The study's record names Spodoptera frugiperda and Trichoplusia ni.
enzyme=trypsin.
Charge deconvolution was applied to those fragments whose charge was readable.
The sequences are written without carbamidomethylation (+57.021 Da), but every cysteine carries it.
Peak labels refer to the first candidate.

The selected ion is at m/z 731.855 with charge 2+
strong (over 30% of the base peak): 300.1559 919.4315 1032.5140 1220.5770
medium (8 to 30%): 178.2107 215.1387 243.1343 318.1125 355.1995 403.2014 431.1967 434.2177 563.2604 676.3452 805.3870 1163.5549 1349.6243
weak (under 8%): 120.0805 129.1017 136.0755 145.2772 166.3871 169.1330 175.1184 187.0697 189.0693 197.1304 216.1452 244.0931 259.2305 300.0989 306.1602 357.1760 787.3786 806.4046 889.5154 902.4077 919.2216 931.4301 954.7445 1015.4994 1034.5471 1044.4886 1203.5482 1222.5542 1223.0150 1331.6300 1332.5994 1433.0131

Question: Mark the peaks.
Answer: 175.12: y1+; 306.16: y2+; 434.22: y3+; 563.26: y4+; 676.35: y5+; 805.39: y6+; 403.20: y6++; 919.43: y7+; 1032.51: y8+; 1163.55: y9+; 1220.58: y10+; 1349.62: y11+; 243.13: b2+; 300.16: b3+; 431.20: b4+; 902.41: y7-NH3+; 1203.55: y10-NH3+; 1332.60: y11-NH3+; 215.14: a2+; 187.07: internal EG; 189.07: internal GM; 244.09: internal NE; 300.10: internal EGM-H2O; 318.11: internal EGM; 357.18: internal INE

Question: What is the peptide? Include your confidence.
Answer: IEGMINELEQMR
How sure: near certain

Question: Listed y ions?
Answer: y1, y2, y3, y4, y5, y6, y7, y8, y9, y10 and y11.

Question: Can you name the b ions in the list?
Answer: b2, b3 and b4.

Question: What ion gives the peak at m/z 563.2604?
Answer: The peak at m/z 563.2604 is y4+: the last 4 residues (EQMR), charge 1+.